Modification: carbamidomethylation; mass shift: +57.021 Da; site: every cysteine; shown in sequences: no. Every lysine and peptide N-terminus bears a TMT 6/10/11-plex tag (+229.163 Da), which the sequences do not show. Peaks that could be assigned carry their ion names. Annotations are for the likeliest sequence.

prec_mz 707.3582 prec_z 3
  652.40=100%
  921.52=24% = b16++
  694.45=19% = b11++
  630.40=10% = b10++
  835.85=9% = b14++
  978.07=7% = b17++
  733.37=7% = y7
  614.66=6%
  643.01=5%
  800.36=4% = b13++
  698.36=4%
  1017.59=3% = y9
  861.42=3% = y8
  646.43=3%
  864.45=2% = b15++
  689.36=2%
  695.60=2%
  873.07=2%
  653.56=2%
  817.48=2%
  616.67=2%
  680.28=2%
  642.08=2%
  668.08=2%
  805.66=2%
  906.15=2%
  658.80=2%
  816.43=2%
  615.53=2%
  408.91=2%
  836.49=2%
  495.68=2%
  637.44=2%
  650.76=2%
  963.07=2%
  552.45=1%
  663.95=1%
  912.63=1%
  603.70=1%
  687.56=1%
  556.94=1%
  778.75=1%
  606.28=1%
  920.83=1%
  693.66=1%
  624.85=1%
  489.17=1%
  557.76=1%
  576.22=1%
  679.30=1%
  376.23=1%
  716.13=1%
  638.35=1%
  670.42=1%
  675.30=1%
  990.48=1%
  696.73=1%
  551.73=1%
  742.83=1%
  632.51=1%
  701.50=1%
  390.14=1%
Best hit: DGMSAEGLLRQPDAGNIF
Confidence: firm, 99%
Mods: only the fixed ones | Calculated monoisotopic mass: 2119.0571 Da | Error: -2.0 ppm | Bonds covered: 8 of 17 | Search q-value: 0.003 | Protein's organism: Rattus norvegicus | Peptide ends: one end was not made by the enzyme | Order not fixed by the main ion series: D1-L9, P12-D13

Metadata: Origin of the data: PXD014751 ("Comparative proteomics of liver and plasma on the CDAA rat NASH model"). The sample is from Rattus norvegicus. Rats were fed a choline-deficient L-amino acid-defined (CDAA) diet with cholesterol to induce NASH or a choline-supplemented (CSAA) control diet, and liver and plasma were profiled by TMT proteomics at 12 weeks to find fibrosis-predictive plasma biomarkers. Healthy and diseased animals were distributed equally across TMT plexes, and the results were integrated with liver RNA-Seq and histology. Sample details: strain: Han Wistar (RjHan:WI); time: 12 weeks on diet; diet: CDAA and CSAA animals mixed in one TMT plex. The sample was digested using trypsin. The fragmentation method was CID, and the measurements were made on Orbitrap Fusion Lumos. Expect fragment mass errors of up to 0.5 m/z.